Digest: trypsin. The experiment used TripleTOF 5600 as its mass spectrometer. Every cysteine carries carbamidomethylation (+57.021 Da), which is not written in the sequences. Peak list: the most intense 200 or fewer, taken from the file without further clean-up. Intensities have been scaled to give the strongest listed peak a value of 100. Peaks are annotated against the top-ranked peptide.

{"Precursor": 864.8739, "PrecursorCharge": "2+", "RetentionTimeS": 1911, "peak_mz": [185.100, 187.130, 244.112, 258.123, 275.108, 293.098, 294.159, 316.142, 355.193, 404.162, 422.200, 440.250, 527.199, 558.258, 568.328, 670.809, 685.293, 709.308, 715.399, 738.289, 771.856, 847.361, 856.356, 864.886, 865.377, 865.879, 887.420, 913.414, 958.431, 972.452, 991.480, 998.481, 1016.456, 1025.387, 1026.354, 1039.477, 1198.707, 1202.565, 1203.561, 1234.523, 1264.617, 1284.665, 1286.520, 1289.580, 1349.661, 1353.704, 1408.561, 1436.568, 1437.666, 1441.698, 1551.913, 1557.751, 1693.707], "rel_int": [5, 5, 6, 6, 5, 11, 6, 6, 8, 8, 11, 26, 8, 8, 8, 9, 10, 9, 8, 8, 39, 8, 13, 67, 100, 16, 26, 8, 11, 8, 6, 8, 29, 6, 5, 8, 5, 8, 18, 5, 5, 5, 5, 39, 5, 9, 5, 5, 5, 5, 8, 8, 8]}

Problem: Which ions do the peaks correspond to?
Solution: 440.25 -> y4, 568.33 -> y5, 715.40 -> y6, 887.42 -> y8, 1016.46 -> y9, 1202.57 -> y10, 1289.58 -> y11, 293.10 -> b2, 527.20 -> b4, 998.48 -> y9-18, 275.11 -> b2-18, 1408.56 -> b11-18, 856.36 -> parent-17^2+, 864.89 -> parent^2+, 865.38 -> parent^2+ 13C, 865.88 -> parent^2+ 13C2

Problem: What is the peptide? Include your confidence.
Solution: EYFSWEGDFQHVGK
ID confidence: almost certain, 99%
Next best: n/a

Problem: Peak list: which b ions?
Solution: b2 and b4.

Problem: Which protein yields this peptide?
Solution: Elongation factor 1-gamma (Cadr_000014335, A0A5N4DPD8), residues 463 to 476.

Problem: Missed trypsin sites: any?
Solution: None were missed.

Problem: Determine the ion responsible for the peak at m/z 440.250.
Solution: The identity of the m/z 440.250 peak is y4: the last 4 residues (HVGK), charge 1+.